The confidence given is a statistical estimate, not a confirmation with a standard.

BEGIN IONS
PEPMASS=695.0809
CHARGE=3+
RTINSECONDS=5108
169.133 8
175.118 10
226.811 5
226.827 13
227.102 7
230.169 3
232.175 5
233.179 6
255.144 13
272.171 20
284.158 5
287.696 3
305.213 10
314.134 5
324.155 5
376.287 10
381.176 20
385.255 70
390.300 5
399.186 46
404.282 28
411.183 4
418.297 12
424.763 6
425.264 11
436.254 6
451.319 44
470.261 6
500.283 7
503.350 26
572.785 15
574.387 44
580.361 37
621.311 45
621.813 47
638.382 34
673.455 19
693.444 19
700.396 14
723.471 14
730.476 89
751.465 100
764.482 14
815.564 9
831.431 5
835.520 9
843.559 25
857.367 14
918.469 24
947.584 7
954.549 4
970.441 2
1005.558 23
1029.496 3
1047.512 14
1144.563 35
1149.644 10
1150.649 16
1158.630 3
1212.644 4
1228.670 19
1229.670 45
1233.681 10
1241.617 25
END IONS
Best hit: [TMTpro]-IYGIPVSDVAALEK[TMTpro]
Confidence: 99%
Could also be: none
Molecular formula: C84[13C]14H161N17[15N]4O27
Mass error: -0.6 ppm
Intensity explained: 30%
Bond coverage: 10 of 13
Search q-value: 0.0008
Residues whose order the peaks leave open: Y2-G3, P5-V6, S7-D8
Ions assigned:
| m/z | ion |
|---|---|
| 451.319 | y1 |
| 580.361 | y2 |
| 693.444 | y3 |
| 764.482 | y4 |
| 835.520 | y5 |
| 418.297 | b1 |
| 638.382 | b3 |
| 751.465 | b4 |
| 947.584 | b6 |
| 1149.644 | b8 |
| 390.300 | a1 |
| 723.471 | a4 |
| 284.158 | internal PVS |
| 399.186 | internal PVSD |
| 305.213 | cleaved tag |
Another precursor seems to contribute: [TMTpro]-VVAVGLPPESMSLDIPR, charge 3, m/z 695.39; its peaks: y1 175.118, y2 272.171, y3 385.255, y4 500.283, b2 503.350, b3 574.387, b4 673.455, y6 700.396, b5 730.476, b6 843.559, y8 918.469, y9 1047.512, y10 1144.563, y11 1241.617

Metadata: The sample was digested using trypsin. For these measurements the instrument was Orbitrap Fusion Lumos.